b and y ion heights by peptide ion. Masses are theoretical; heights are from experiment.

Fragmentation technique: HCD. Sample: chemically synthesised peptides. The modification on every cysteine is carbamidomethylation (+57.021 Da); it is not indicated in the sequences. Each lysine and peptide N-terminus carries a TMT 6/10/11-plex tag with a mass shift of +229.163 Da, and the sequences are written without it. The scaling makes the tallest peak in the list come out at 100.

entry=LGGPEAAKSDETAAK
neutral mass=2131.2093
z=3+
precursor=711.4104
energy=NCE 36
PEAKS
mz:343.254 ab:51 "b1+", mz:376.276 ab:33 "y1+"
mz:400.276 ab:22 "b2+", mz:447.313 ab:24 "y2+"
mz:457.297 ab:21 "b3+", mz:518.350 ab:16 "y3+"
mz:554.350 ab:1 "b4+", mz:591.866 ab:24 "b8++"
mz:619.398 ab:24 "y4+", mz:635.382 ab:10 "b9++"
mz:654.382 ab:12 "y8++", mz:683.393 ab:20 "b5+"
mz:689.901 ab:15 "y9++", mz:692.895 ab:100 "b10++"
mz:725.419 ab:26 "y10++", mz:748.440 ab:47 "y5+"
mz:754.430 ab:10 "b6+", mz:757.417 ab:19 "b11++"
mz:789.941 ab:2 "y11++", mz:807.941 ab:9 "b12++"
mz:825.467 ab:7 "b7+", mz:838.467 ab:13 "y12++"
mz:843.459 ab:11 "b13++", mz:863.467 ab:8 "y6+"
mz:866.978 ab:13 "y13++", mz:878.978 ab:13 "b14++"
mz:895.488 ab:44 "y14++", mz:950.499 ab:15 "y7+"
mz:1307.757 ab:1 "y8+"

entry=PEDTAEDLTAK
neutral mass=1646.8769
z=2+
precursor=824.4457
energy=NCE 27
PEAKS
mz:376.276 ab:44 "y1+", mz:447.313 ab:27 "y2+"
mz:456.266 ab:27 "b2+", mz:548.361 ab:20 "y3+"
mz:571.292 ab:100 "b3+", mz:661.445 ab:70 "y4+"
mz:672.340 ab:12 "b4+", mz:743.377 ab:10 "b5+"
mz:776.472 ab:17 "y5+", mz:872.420 ab:16 "b6+"
mz:905.514 ab:9 "y6+", mz:976.551 ab:9 "y7+"
mz:987.447 ab:44 "b7+", mz:1077.599 ab:41 "y8+"
mz:1100.531 ab:7 "b8+", mz:1192.626 ab:7 "y9+"
mz:1201.579 ab:7 "b9+", mz:1272.616 ab:4 "b10+"

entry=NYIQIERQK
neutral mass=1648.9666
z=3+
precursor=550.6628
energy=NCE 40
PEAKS
mz:330.721 ab:18 "y3++", mz:344.213 ab:40 "b1+"
mz:376.276 ab:38 "y1+", mz:395.243 ab:3 "y4++"
mz:451.785 ab:4 "y5++", mz:504.334 ab:28 "y2+"
mz:507.276 ab:74 "b2+", mz:515.814 ab:6 "y6++"
mz:572.356 ab:7 "y7++", mz:573.827 ab:9 "b7++"
mz:620.361 ab:52 "b3+", mz:637.856 ab:4 "b8++"
mz:653.888 ab:14 "y8++", mz:748.419 ab:100 "b4+"
mz:861.503 ab:9 "b5+", mz:902.562 ab:4 "y5+"
mz:990.546 ab:5 "b6+", mz:1030.621 ab:6 "y6+"

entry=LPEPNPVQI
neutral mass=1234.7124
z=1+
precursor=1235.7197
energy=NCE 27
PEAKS
mz:260.160 ab:2 "y2+", mz:343.254 ab:23 "b1+"
mz:440.307 ab:2 "b2+", mz:456.282 ab:17 "y4+"
mz:569.350 ab:53 "b3+", mz:666.402 ab:2 "b4+"
mz:667.377 ab:50 "y6+", mz:780.445 ab:40 "b5+"
mz:877.498 ab:3 "b6+", mz:893.473 ab:100 "y8+"
mz:976.567 ab:28 "b7+", mz:1104.625 ab:33 "b8+"

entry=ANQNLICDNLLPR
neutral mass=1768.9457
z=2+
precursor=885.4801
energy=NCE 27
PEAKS
mz:175.119 ab:9 "y1+", mz:272.172 ab:43 "y2+"
mz:301.207 ab:30 "b1+", mz:385.256 ab:10 "y3+"
mz:415.250 ab:15 "b2+", mz:498.340 ab:4 "y4+"
mz:543.309 ab:16 "b3+", mz:612.383 ab:100 "y5+"
mz:657.352 ab:13 "b4+", mz:727.410 ab:6 "y6+"
mz:770.436 ab:21 "b5+", mz:883.520 ab:25 "b6+"
mz:887.440 ab:14 "y7+", mz:1000.524 ab:8 "y8+"
mz:1043.551 ab:3 "b7+", mz:1113.609 ab:4 "y9+"
mz:1158.578 ab:34 "b8+", mz:1227.651 ab:6 "y10+"
mz:1272.620 ab:5 "b9+", mz:1355.710 ab:3 "y11+"
mz:1385.704 ab:4 "b10+", mz:1469.753 ab:6 "y12+"
mz:1498.789 ab:6 "b11+"

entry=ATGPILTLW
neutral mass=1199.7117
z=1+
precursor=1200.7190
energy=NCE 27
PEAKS
mz:301.207 ab:10 "b1+", mz:402.255 ab:16 "b2+"
mz:459.276 ab:15 "b3+", mz:532.313 ab:2 "y4+"
mz:556.329 ab:3 "b4+", mz:669.413 ab:54 "b5+"
mz:742.450 ab:6 "y6+", mz:782.497 ab:88 "b6+"
mz:799.471 ab:5 "y7+", mz:883.545 ab:84 "b7+"
mz:900.519 ab:8 "y8+", mz:996.629 ab:100 "b8+"

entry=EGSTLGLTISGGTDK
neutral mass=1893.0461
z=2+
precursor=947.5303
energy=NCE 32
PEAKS
mz:359.213 ab:23 "b1+", mz:376.276 ab:100 "y1+"
mz:416.234 ab:7 "b2+", mz:491.303 ab:8 "y2+"
mz:503.266 ab:15 "b3+", mz:592.350 ab:5 "y3+"
mz:604.314 ab:25 "b4+", mz:649.372 ab:8 "y4+"
mz:706.393 ab:19 "y5+", mz:717.398 ab:27 "b5+"
mz:774.419 ab:20 "b6+", mz:793.425 ab:39 "y6+"
mz:887.504 ab:21 "b7+", mz:906.509 ab:15 "y7+"
mz:988.551 ab:18 "b8+", mz:1007.557 ab:19 "y8+"
mz:1101.635 ab:9 "b9+", mz:1120.641 ab:5 "y9+"
mz:1177.663 ab:17 "y10+", mz:1188.667 ab:4 "b10+"
mz:1245.689 ab:2 "b11+", mz:1290.747 ab:5 "y11+"
mz:1391.794 ab:2 "y12+", mz:1518.785 ab:10 "b14+"